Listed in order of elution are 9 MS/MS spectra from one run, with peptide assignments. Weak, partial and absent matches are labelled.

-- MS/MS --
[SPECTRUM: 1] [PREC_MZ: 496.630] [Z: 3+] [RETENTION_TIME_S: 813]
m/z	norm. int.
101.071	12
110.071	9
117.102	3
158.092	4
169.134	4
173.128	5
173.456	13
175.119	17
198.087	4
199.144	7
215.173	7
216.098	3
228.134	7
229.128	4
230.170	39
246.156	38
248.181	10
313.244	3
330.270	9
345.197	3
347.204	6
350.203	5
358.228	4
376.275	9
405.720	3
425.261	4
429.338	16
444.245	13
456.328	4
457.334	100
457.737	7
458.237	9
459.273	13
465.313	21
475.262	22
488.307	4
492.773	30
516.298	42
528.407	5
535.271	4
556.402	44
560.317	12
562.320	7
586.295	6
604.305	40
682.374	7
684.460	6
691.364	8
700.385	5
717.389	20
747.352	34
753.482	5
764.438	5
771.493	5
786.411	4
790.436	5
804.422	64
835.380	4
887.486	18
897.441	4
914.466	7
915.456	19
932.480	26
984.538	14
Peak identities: 101.07 [imm. Q], 158.09 [y1-NH3], 175.12 [y1], 198.09 [internal-QS-H2O], 199.14 [internal-VV], 216.10 [internal-QS], 228.13 [internal-VQ], 229.13 [y2-NH3], 230.17 [cleaved tag], 246.16 [y2], 330.27 [a1], 347.20 [y3], 429.34 [a2], 457.33 [b2], 457.74 [y8-H2O²⁺], 458.24 [y4-NH3], 475.26 [y4], 528.41 [a3], 556.40 [b3], 586.30 [y5-H2O], 604.31 [y5], 684.46 [b4], 717.39 [y6], 753.48 [b5-H2O], 771.49 [b5], 786.41 [y7-H2O], 804.42 [y7], 914.47 [y8-H2O], 915.46 [y8-NH3], 932.48 [y8]
Proposed peptides:
1. K[TMT6plex]VVQSLEQTAR, confident
Modifications: a TMT 6/10/11-plex tag on K1
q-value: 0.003
From protein: Translin (TSN, Q15631)
Observed mass: 1486.868 Da
Stretches of unproven order: K1-V2

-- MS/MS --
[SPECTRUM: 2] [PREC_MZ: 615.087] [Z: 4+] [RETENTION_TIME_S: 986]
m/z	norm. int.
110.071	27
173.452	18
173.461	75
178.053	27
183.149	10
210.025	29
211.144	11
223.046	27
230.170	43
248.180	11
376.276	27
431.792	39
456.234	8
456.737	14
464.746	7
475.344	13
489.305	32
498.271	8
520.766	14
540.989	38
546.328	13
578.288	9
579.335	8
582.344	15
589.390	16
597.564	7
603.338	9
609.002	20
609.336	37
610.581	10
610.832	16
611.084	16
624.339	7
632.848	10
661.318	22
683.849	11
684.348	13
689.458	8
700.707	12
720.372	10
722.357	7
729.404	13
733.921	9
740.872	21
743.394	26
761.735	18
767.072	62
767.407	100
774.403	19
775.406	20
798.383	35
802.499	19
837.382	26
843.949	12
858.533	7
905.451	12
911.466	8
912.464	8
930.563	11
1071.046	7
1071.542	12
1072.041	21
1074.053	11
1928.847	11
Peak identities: 230.17 [cleaved tag], 376.28 [y1], 431.79 [y3²⁺], 489.31 [y4²⁺], 540.99 [y8³⁺], 546.33 [y5²⁺], 579.34 [y9³⁺], 610.58 [p-H2O⁴⁺], 610.83 [p-NH3⁴⁺], 611.08 [p-NH3⁴⁺ iso1], 683.85 [b8²⁺], 684.35 [b8²⁺ iso1], 722.36 [b4], 740.87 [b9²⁺], 798.38 [b10²⁺], 837.38 [b5]
Proposed peptides:
1. [TMT6plex]-ESFEDK[TMT6plex]GN[Deamidated]NDK[TMT6plex]EK[TMT6plex], probable
Modifications: a TMT 6/10/11-plex tag on the N-terminus, a TMT 6/10/11-plex tag on K6, deamidation on N8, a TMT 6/10/11-plex tag on K11 and a TMT 6/10/11-plex tag on K13
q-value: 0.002
From protein: Testis-expressed basic protein 1 (TSBP1, Q5SRN2)
Observed mass: 2456.319 Da
Stretches of unproven order: E1-E4, K6-N8, K11-E12

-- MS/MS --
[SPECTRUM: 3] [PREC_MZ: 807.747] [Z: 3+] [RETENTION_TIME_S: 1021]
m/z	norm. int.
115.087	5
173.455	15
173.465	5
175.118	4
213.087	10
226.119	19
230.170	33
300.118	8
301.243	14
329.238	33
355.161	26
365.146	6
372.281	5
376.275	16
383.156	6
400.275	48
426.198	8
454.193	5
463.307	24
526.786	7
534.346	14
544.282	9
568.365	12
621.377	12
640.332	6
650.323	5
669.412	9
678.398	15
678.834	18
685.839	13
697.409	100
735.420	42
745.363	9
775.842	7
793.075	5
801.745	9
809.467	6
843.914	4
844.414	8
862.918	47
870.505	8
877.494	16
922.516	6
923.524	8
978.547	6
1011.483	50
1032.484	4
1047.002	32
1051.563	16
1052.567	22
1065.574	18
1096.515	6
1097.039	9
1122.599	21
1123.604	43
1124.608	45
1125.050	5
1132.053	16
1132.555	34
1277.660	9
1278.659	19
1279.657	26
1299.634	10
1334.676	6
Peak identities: 226.12 [internal-PQ], 230.17 [cleaved tag], 301.24 [a1], 329.24 [b1], 355.16 [internal-EPQ], 372.28 [a2], 376.28 [y1], 400.28 [b2], 426.20 [internal-AEPQ], 463.31 [y2], 534.35 [y3], 568.37 [b4], 621.38 [y4], 650.32 [y12²⁺], 669.41 [a5], 678.40 [y5], 685.84 [y13²⁺], 697.41 [b5], 735.42 [y6], 801.75 [p-H2O³⁺], 862.92 [y16²⁺], 877.49 [y8], 922.52 [b7], 978.55 [y9], 1011.48 [y19²⁺], 1047.00 [y20²⁺], 1051.56 [b8], 1065.57 [y10], 1122.60 [b9], 1299.63 [y12]
Proposed peptides:
1. [TMT6plex]-VAPAEPQEAPDSTAAGGSASK[TMT6plex], carrying a sodium ion in place of a proton (+21.982 Da) at an undetermined site, probable
From protein: Triokinase/FMN cyclase (TKFC, Q3LXA3)
Observed mass: 2420.219 Da

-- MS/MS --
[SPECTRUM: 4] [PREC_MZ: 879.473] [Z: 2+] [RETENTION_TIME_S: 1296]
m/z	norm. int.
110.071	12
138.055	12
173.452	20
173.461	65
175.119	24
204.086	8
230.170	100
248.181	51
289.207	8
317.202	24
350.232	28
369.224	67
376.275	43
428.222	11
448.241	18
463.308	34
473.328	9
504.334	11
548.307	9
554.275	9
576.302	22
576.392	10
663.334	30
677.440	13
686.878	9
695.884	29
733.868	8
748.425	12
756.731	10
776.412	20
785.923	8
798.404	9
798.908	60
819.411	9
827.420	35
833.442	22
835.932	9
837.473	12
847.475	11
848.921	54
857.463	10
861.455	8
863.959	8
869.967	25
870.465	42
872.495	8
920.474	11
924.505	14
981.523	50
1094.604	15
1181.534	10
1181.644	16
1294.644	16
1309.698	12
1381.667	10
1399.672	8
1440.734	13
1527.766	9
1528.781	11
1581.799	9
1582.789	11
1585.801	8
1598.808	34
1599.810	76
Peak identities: 230.17 [cleaved tag], 289.21 [a1], 317.20 [b1], 376.28 [y1], 448.24 [b2], 463.31 [y2], 548.31 [a3], 576.30 [b3], 576.39 [y3], 663.33 [b4], 677.44 [y4], 748.43 [a5], 776.41 [b5], 833.44 [b6], 837.47 [y5], 869.97 [p-H2O²⁺], 870.47 [p-NH3²⁺], 920.47 [b7], 924.51 [y6], 981.52 [y7], 1094.60 [y8], 1181.53 [b9], 1181.64 [y9], 1294.64 [b10], 1309.70 [y10], 1381.67 [b11], 1440.73 [y11]
Proposed peptides:
1. [TMT6plex]-SMQSLGSC[Carbamidomethyl]TISK[TMT6plex] picked at isotope +1, confident
Modifications: a TMT 6/10/11-plex tag on the N-terminus, carbamidomethylation on C8 and a TMT 6/10/11-plex tag on K12
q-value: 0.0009
From protein: Dedicator of cytokinesis protein 1 (DOCK1, Q14185)
Observed mass: 1756.931 Da (M+1 peak)
Stretches of unproven order: none

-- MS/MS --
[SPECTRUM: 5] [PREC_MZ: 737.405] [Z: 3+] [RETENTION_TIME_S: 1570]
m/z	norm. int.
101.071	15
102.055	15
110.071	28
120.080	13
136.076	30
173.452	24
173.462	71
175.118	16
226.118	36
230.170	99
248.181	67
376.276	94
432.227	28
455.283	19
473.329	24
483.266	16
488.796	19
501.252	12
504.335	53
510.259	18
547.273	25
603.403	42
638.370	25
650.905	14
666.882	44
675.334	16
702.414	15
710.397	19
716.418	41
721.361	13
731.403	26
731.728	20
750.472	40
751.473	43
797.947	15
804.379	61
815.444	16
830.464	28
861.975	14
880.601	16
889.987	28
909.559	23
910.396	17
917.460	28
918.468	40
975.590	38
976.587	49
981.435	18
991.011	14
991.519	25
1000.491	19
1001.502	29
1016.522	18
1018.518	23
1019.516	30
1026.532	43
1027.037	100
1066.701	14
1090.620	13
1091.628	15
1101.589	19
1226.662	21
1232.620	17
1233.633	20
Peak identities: 102.06 [imm. E], 120.08 [imm. F], 136.08 [imm. Y], 230.17 [cleaved tag], 376.28 [y1], 432.23 [b2], 650.91 [y7²⁺], 731.40 [p-H2O³⁺], 731.73 [p-NH3³⁺], 880.60 [y3], 889.99 [y11²⁺], 910.40 [b6], 981.44 [b7], 1066.70 [y5]
Proposed peptides:
1. [TMT6plex]-SN[Deamidated]GYEEAYSVFK[TMT6plex]K[TMT6plex], confident
Modifications: a TMT 6/10/11-plex tag on the N-terminus, deamidation on N2, a TMT 6/10/11-plex tag on K12 and a TMT 6/10/11-plex tag on K13
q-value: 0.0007
From protein: Platelet-activating factor acetylhydrolase IB subunit beta (PAFAH1B1, P43034)
Observed mass: 2209.193 Da
Stretches of unproven order: S1-N2, G3-E6, S9-V10, F11-K12

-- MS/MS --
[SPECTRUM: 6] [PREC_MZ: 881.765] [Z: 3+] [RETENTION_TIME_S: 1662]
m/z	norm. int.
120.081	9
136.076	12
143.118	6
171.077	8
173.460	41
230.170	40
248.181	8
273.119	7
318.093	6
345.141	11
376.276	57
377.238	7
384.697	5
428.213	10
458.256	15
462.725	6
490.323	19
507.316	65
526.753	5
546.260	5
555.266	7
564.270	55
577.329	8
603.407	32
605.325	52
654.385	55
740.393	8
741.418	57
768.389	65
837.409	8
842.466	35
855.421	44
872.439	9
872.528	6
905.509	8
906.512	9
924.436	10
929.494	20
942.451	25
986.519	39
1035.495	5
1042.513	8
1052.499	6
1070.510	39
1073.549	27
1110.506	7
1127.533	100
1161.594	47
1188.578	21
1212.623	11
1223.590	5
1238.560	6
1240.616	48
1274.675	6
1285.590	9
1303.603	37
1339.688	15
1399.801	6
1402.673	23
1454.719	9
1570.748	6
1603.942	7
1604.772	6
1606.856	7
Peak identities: 120.08 [imm. F], 136.08 [imm. Y], 230.17 [cleaved tag], 273.12 [internal-SQG], 318.09 [internal-DDS], 376.28 [y1], 458.26 [b2], 507.32 [y2], 577.33 [a3], 605.33 [b3], 654.39 [y3], 740.39 [a4], 741.42 [y4], 768.39 [b4], 837.41 [b5-H2O], 842.47 [y5], 855.42 [b5], 924.44 [b6-H2O], 929.49 [y6], 942.45 [b6], 986.52 [y7], 1042.51 [a7], 1052.50 [b7-H2O], 1070.51 [b7], 1073.55 [y8], 1110.51 [b8-NH3], 1127.53 [b8], 1188.58 [y9], 1212.62 [a9], 1223.59 [b9-NH3], 1240.62 [b9], 1285.59 [y10-H2O], 1303.60 [y10], 1339.69 [b10], 1402.67 [y11], 1454.72 [b11]
Proposed peptides:
1. [TMT6plex]-NNFYSSQGIVDDSGSTSFMK[TMT6plex] picked at isotope +1, confident
Modifications: a TMT 6/10/11-plex tag on the N-terminus and a TMT 6/10/11-plex tag on K20
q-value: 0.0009
From protein: Transmembrane protease serine 2 (TMPRSS2, O15393)
Observed mass: 2642.273 Da (M+1 peak)
Stretches of unproven order: N1-N2

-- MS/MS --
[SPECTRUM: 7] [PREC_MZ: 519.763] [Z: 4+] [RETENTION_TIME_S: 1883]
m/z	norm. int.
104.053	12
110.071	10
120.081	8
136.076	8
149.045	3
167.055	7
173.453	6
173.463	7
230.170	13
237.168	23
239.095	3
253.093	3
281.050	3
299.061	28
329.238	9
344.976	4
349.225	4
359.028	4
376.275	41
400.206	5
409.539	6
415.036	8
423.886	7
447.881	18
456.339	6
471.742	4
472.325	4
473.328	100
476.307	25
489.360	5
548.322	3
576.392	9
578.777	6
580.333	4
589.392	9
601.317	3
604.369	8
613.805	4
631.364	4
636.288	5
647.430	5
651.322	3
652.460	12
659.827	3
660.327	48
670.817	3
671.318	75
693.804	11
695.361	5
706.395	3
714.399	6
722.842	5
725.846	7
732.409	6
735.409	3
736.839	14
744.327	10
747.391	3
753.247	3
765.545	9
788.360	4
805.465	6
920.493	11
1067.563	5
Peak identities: no assignments
Proposed peptides: unidentified
Observed mass: 2075.023 Da

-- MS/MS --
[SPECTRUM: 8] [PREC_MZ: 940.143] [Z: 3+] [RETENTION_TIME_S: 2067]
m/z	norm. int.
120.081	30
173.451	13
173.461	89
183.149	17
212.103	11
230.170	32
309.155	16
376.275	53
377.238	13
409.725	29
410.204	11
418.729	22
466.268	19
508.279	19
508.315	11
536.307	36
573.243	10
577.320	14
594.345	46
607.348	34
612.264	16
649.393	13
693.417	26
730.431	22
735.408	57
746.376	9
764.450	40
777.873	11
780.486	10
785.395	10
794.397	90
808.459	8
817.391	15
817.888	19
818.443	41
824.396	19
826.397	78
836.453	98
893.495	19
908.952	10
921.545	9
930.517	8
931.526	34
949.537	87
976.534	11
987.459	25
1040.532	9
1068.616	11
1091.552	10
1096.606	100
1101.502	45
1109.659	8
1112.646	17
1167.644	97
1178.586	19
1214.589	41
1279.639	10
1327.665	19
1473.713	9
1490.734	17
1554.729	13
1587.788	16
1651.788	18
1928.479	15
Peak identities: 120.08 [imm. F], 212.10 [internal-PN], 230.17 [cleaved tag], 309.16 [internal-PPN], 376.28 [y1], 377.24 [b1], 410.20 [internal-PPNT], 508.28 [b2], 577.32 [y2-NH3], 594.35 [y2], 607.35 [b3], 612.26 [internal-PPNTSD], 693.42 [y3], 735.41 [b4], 764.45 [y4], 777.87 [y11²⁺], 794.40 [y12-CH4SO²⁺], 808.46 [a5], 817.39 [y12-H2O²⁺], 817.89 [y12-NH3²⁺], 818.44 [b5-H2O], 826.40 [y12²⁺], 836.45 [b5], 893.50 [y5], 921.55 [a6], 931.53 [b6-H2O], 949.54 [b6], 976.53 [y6-CH4SO], 1040.53 [y6], 1068.62 [a7], 1091.55 [y7-CH4SO], 1096.61 [b7], 1167.64 [b8], 1178.59 [y8-CH4SO], 1279.64 [y9-CH4SO], 1490.73 [y11-CH4SO], 1554.73 [y11], 1587.79 [y12-CH4SO], 1651.79 [y12]
Proposed peptides:
1. [TMT6plex]-FMVQTIFAPPNTSDM[Oxidation]EAVW[Dioxidation]K[TMT6plex], probable
Modifications: a TMT 6/10/11-plex tag on the N-terminus, oxidation on M15, dioxidation on W19 and a TMT 6/10/11-plex tag on K20
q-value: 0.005
From protein: Vesicle-associated membrane protein-associated protein A (VAPA, Q9P0L0)
Observed mass: 2817.407 Da
Stretches of unproven order: P10-D14

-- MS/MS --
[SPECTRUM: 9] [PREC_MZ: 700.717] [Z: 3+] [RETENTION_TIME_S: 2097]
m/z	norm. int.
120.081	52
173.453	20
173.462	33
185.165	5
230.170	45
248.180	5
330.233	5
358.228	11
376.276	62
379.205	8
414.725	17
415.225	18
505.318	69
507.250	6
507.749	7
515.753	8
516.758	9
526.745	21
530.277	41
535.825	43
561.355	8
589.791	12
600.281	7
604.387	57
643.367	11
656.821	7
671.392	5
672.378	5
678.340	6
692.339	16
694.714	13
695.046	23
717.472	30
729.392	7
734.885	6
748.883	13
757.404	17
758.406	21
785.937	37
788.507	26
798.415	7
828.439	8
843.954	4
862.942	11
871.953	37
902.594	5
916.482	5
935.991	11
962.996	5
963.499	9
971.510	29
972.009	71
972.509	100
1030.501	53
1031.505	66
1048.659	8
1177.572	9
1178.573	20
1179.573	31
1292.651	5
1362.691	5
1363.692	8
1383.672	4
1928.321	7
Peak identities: no assignments
Proposed peptides: unknown
Observed mass: 2099.129 Da

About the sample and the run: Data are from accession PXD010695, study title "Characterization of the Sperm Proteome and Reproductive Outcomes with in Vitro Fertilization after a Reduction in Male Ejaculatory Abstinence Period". Sample from Homo sapiens. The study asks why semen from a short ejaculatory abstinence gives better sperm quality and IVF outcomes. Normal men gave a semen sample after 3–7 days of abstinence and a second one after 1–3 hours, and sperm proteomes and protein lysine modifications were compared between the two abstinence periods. Proteins were subjected to digestion with trypsin. Which instrument and fragmentation? Orbitrap Fusion and HCD.